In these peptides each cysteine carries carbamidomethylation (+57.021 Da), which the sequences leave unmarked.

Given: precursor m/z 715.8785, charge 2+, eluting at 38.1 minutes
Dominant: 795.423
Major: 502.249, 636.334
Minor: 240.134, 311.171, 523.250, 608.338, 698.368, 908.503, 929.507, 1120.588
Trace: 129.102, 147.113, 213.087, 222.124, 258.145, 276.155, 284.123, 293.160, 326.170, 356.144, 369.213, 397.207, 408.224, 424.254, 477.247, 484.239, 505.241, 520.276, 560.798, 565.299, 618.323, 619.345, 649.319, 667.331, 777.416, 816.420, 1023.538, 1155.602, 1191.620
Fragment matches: 147.113 y1 +K, 276.155 y2 +E, 502.249 y4 +PE, 698.368 y6 +PV, 795.423 y7 +P, 908.503 y8 +L, 1023.538 y9 +D, 1120.588 y10 +P, 560.798 y10 2+, 1191.620 y11 +A, 240.134 b2 +[-17.0265]-QK, 311.171 b3 +A, 408.224 b4 +P, 523.250 b5 +D, 636.334 b6 +L, 929.507 b9 +PPV, 1155.602 b11 +PE, 129.102 y1-H2O, 258.145 y2-H2O, 484.239 y4-H2O, 777.416 y7-H2O, 222.124 b2-H2O, 293.160 b3-H2O, 505.241 b5-H2O, 618.323 b6-H2O, 608.338 a6, 213.087 int(PD), 284.123 int(APD), 326.170 int(PDL), 356.144 int(PEE), 397.207 int(APDL), 520.276 int(PDLPP), 619.345 int(PDLPPV), 649.319 int(PPVPEE)
Suggested sequence: [-17.0265]-QKAPDLPPVPEEK
Chance of being right: 99%
Modifications: cyclisation to pyroglutamate on the N-terminus | Molecular formula: C65H103N15O21 | Calculated monoisotopic mass: 1429.7453 Da | Intensity explained: 96% | Organism: Homo sapiens | Residues whose order the peaks leave open: Q1-K2, P8-V9, P10-E11

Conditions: Sampled organism(s): Homo sapiens. The spectra were recorded with HCD fragmentation.